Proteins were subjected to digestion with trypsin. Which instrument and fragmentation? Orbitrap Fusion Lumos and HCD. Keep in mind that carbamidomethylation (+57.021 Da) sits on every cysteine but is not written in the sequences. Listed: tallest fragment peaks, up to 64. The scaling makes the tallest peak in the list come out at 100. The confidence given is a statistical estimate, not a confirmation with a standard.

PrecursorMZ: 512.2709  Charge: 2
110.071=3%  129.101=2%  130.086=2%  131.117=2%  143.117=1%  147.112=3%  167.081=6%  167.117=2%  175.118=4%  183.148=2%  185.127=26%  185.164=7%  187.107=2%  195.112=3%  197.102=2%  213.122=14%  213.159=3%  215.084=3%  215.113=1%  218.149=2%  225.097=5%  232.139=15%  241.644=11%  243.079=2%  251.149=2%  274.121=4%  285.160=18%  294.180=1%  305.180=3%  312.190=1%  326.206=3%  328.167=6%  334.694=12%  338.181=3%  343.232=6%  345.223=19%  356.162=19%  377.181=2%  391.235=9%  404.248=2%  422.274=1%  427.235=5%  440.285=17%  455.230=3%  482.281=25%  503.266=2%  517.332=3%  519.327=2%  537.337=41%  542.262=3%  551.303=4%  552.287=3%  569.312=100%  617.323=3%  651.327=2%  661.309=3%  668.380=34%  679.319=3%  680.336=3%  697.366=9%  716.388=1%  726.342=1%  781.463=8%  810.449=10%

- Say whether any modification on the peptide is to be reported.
  Yes, this peptide carries cyclisation to pyroglutamate on the N-terminus.

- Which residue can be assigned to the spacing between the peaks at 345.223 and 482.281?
  Gap 137.058: histidine (H), residue mass 137.059.

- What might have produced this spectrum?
  [Gln->pyro-Glu]-QMLVSHLGR
Confidence in the match: 99%

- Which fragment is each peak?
  569.312: y5, 668.380: y6, 482.281: y4, 356.162: b3, 345.223: y3, 285.160: y5 2+, 232.139: y2, 334.694: y6 2+, 241.644: y4 2+, 391.235: y7 2+, 781.463: y7, 185.164: int. LV-CO, 328.167: a3, 427.235: a4, 225.097: int. SH, 551.303: y5-H2O, 175.118: y1, 661.309: b6-H2O, 552.287: y5-NH3, 338.181: int. SHL, 679.319: b6, 455.230: b4, 110.071: Imm-H, 213.159: int. LV, 542.262: b5, 215.084: a2, 503.266: prec-H2O 2+, 187.107: int. VS, 243.079: b2, 651.327: a6, 197.102: int. SH-CO, 251.149: int. HL, 215.113: y2-NH3

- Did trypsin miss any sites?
  No, none.

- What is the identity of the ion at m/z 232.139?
  m/z 232.139 is due to y2, that is, the last 2 residues (GR), charge 1+.